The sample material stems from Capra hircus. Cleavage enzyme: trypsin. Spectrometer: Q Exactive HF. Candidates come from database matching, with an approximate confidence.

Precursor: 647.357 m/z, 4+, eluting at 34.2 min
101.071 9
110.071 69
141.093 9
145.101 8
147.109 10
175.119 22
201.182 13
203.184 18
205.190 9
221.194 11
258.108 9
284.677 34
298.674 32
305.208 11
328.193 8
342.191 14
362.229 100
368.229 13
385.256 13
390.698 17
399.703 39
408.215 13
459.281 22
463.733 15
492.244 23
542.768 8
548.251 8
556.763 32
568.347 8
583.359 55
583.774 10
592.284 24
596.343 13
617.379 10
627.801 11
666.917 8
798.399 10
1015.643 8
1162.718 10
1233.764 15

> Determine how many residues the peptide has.
It has 19 residues.

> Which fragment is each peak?
175.119 -> y1, 385.256 -> y3, 583.359 -> y5, 1015.643 -> y6, 1162.718 -> y7, 1233.764 -> y8, 617.379 -> y8++, 666.917 -> y9++, 362.229 -> b1, 459.281 -> b2, 596.343 -> b3, 298.674 -> b3++, 342.191 -> b4++, 798.399 -> b5, 399.703 -> b5++, 463.733 -> b6++, 492.244 -> b7++, 556.763 -> b8++, 592.284 -> b9++, 627.801 -> b10++, 368.229 -> y3-NH3, 390.698 -> b5-H2O++, 548.251 -> b8-NH3++, 583.774 -> b9-NH3++, 568.347 -> a3, 258.108 -> internal GEA, 101.071 -> imm Q, 110.071 -> imm H

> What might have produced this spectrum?
[iTRAQ8plex]-GPHSDQGEAAVAFK[iTRAQ8plex]PTPLR
Chance of being right: 0.99

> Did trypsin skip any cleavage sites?
Missed sites: 0.

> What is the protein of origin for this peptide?
Epidermal growth factor receptor kinase substrate 8 (EPS8, A0A452DV71), residues 526 to 544.

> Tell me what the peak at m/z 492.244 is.
Ion b7++ is the peak at m/z 492.244: the first 7 residues (GPHSDQG), charge 2+.